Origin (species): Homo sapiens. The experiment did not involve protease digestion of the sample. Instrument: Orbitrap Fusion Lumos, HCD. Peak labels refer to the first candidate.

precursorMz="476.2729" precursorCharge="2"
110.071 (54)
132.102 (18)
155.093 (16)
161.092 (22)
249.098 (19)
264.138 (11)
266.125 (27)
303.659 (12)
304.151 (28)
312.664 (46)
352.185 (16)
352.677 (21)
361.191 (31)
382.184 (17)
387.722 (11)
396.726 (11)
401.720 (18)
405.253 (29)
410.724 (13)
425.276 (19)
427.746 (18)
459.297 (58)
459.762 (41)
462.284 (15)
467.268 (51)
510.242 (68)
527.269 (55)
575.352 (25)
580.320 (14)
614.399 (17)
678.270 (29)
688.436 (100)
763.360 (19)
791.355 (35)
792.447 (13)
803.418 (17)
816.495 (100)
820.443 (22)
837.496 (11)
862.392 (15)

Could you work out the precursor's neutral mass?
950.531 Da, which is the difference m/z − 1.00728 multiplied by 2.

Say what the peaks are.
y1 +I 132.102
y4 +PPV 425.276
b4 527.269
b4²⁺ 264.138
b5²⁺ +P 312.664
b6²⁺ +P 361.191
b7 +V 820.443
b7²⁺ 410.724
b4-NH3 510.242
b5-H2O²⁺ 303.659
b5-NH3²⁺ 304.151
b6-H2O²⁺ 352.185
b6-NH3²⁺ 352.677
b7-NH3 803.418
b7-H2O²⁺ 401.720
a7 792.447
parent-H2O²⁺ 467.268

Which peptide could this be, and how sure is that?
QQRNPPVI
Chance of being right: 98%

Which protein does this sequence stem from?
Terminal uridylyltransferase 7 (TUT7, Q5VYS8), residues 1182 to 1189.

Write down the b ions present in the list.
b4, b5, b6 and b7.

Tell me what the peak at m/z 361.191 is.
Ion b6²⁺ is the peak at m/z 361.191: the first 6 residues (QQRNPP), charge 2+.

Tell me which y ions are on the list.
y1 and y4.